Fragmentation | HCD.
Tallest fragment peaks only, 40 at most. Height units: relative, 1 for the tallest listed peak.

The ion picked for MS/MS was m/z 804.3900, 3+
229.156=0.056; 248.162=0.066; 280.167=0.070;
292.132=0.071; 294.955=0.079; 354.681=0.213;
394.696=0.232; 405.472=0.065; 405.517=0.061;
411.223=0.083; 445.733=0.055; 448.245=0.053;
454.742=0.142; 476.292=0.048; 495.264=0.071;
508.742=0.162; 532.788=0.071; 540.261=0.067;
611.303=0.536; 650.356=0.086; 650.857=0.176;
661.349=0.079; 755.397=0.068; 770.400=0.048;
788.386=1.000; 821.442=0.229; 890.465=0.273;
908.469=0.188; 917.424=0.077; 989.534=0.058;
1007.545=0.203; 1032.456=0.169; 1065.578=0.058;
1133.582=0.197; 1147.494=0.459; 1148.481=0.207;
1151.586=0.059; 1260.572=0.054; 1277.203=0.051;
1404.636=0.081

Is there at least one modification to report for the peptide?
Modified: yes (oxidation on M5).

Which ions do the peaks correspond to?
* 248.162 = y2 +TK
* 448.245 = y4 +AE
* 788.386 = y8
* 394.696 = y8²⁺
* 917.424 = y9 +E
* 1032.456 = y10 +D
* 1147.494 = y11 +D
* 1260.572 = y12 +L
* 1404.636 = y14 +GS
* 540.261 = b5
* 611.303 = b6 +A
* 354.681 = b7²⁺ +P
* 821.442 = b8 +L
* 411.223 = b8²⁺
* 908.469 = b9 +S
* 454.742 = b9²⁺
* 1007.545 = b10 +V
* 532.788 = b11²⁺ +G
* 1151.586 = b12 +S
* 890.465 = b9-H2O
* 445.733 = b9-H2O²⁺
* 989.534 = b10-H2O
* 495.264 = b10-H2O²⁺
* 1133.582 = b12-H2O

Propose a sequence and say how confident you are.
#1 HVVGM(+15.99)APLSVGSLDDEPGGEAETK 99%

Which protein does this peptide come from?
Elongation factor Ts, mitochondrial (TSFM, P43897), residues 259 to 282.